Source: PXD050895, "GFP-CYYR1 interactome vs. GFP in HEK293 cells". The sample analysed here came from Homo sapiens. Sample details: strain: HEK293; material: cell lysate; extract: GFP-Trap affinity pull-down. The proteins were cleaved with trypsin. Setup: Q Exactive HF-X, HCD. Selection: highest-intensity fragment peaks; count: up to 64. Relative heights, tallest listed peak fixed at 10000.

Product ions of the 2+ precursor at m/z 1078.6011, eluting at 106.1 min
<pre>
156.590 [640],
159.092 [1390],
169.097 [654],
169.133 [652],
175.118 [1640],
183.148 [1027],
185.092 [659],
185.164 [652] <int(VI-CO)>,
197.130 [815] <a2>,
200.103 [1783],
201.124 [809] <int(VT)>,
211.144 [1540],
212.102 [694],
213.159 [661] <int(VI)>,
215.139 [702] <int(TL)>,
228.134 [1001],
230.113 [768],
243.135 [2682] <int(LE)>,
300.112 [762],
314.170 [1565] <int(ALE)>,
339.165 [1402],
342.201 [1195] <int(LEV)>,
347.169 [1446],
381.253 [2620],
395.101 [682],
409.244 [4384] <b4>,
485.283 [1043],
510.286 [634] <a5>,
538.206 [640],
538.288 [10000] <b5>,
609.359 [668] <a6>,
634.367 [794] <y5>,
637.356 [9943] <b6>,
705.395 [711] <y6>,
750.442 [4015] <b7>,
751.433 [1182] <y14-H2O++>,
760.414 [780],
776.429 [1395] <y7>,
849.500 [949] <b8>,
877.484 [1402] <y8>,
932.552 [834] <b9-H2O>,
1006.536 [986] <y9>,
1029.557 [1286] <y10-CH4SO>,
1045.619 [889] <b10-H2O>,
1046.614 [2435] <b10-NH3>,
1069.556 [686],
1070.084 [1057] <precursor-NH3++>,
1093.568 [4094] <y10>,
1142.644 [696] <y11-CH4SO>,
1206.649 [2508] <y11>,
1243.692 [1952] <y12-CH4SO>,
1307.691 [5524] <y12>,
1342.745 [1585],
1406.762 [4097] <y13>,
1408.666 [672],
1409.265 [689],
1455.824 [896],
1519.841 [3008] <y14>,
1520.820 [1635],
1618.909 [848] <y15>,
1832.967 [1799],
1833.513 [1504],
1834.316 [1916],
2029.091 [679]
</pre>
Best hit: [Gln->pyro-Glu]-QLALEVIVTLSETAAAM[Oxidation]LRK 99%
Formula: C95H166N24O30S; Calculated mass: 2155.1922 Da; Precursor mass error: -2.1 ppm; Share of listed intensity explained: 69%; Bond coverage: 12 of 19; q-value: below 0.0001; Protein: Importin-5 (IPO5, O00410); Position in protein: 277-296; Taxon: Homo sapiens; Observed mass: 2155.188 Da; Stretches of unproven order: Q1-L4, A16-K20